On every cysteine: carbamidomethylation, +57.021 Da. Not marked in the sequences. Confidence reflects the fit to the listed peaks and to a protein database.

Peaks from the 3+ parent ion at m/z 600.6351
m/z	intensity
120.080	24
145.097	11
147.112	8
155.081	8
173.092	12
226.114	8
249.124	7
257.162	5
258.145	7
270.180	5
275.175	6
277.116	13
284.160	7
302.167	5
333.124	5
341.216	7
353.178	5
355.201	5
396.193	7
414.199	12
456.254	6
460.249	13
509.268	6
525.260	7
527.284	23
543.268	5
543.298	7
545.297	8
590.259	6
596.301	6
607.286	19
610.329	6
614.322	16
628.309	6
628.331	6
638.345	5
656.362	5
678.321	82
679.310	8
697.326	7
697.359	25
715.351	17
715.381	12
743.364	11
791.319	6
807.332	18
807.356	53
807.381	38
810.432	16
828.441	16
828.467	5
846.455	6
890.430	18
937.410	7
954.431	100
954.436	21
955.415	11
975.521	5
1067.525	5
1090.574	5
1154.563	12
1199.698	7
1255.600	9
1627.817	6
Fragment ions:
m/z 147.112: y1
m/z 275.175: y2
m/z 460.249: y4
m/z 607.286: y5
m/z 678.321: y6
m/z 807.356: y7
m/z 954.436: y8
m/z 1067.525: y9
m/z 1154.563: y10
m/z 1255.600: y11
m/z 628.309: y11²⁺
m/z 1627.817: y15
m/z 173.092: b2
m/z 545.297: b6
m/z 846.455: b9
m/z 257.162: y2-H2O
m/z 258.145: y2-NH3
m/z 590.259: y5-NH3
m/z 743.364: y7-CH4SO
m/z 937.410: y8-NH3
m/z 525.260: y9-H2O²⁺
m/z 596.301: y11-CH4SO²⁺
m/z 155.081: b2-H2O
m/z 414.199: b5-H2O
m/z 527.284: b6-H2O
m/z 628.331: b7-H2O
m/z 715.351: b8-H2O
m/z 828.441: b9-H2O
m/z 975.521: b10-H2O
m/z 145.097: a2
m/z 249.124: int(FE-CO)
m/z 277.116: int(FE)
m/z 333.124: int(AM[+15.9949]N)
m/z 120.080: F immonium
Ranked matches:
#1 ATATSITSIFEAM[+15.9949]NAQK: 0.99
Modifications: oxidation on M13
Elemental formula: C76H126N20O28S
Calculated mass: 1798.8771 Da
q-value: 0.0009
Residues the ladder does not order: A1-T2, A3-I6, N14-A15

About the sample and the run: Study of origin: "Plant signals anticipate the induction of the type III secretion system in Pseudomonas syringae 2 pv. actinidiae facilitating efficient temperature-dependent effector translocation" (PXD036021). The sample originates from Pseudomonas syringae. Enzymatic digestion was performed using trypsin. These spectra were measured on TripleTOF 5600.